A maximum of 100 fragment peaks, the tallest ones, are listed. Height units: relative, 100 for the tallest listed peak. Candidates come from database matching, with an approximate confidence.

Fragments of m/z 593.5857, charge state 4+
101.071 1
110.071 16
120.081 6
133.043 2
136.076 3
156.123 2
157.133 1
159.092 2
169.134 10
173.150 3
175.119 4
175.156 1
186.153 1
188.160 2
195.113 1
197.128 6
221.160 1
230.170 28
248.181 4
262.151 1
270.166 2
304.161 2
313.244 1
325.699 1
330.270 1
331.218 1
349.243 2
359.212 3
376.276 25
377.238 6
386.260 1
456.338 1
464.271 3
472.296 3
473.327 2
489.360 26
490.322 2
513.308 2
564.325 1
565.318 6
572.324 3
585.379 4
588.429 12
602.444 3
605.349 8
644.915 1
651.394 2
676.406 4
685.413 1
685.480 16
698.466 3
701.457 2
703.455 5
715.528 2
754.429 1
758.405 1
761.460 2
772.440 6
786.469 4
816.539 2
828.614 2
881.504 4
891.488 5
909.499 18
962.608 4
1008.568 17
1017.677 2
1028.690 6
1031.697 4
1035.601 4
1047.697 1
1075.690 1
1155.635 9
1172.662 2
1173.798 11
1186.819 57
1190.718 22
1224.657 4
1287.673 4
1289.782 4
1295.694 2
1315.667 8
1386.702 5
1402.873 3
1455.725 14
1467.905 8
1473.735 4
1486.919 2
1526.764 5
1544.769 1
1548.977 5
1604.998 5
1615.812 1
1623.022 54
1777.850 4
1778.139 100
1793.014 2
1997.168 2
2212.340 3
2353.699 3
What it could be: {"(tmt)-VGADLSHVFC(cam)ASAAAPVIK(tmt)": "high"}
Matched intensity: 35%
Cleavages seen: 16 of 18
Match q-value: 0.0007
Source protein: ATP-dependent (S)-NAD(P)H-hydrate dehydratase (NAXD, Q8IW45)
Location: 99-117
Organism: Homo sapiens
Measured neutral mass: 2370.314 Da
Residues the ladder does not order: V1-G2, A3-D4
Peaks accounted for: 110.071 [H immonium], 120.081 [F immonium], 133.043 [C(cam) immonium], 230.170 [whole tag], 376.276 [y1], 386.260 [b2], 489.360 [y2], 572.324 [b4], 588.429 [y3], 685.413 [b5], 685.480 [y4], 754.429 [b6-H2O], 772.440 [b6], 881.504 [a7], 891.488 [b7-H2O], 909.499 [b7], 1008.568 [b8], 1155.635 [b9], 1287.673 [a10], 1315.667 [b10], 1386.702 [b11], 1455.725 [b12-H2O], 1473.735 [b12], 1526.764 [b13-H2O], 1544.769 [b13], 1615.812 [b14]

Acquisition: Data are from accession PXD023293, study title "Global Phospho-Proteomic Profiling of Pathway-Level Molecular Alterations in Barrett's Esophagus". Sampled organism(s): Homo sapiens. Biopsies lysed in 8 M urea, homogenized, reduced/alkylated, trypsin digested, TMT-11plex labelled and pooled; offline reverse-phase fractionation (discovery cohort); TiO2 phosphopeptide enrichment; Easy nLC 1200 nanoflow LC on Q Exactive HF-X, HCD; MaxQuant search. Digestion: trypsin. The peptides were measured on Q Exactive HF-X. These are deconvoluted peaks, so an ion of higher charge, the precursor included, can appear at its 1+ m/z.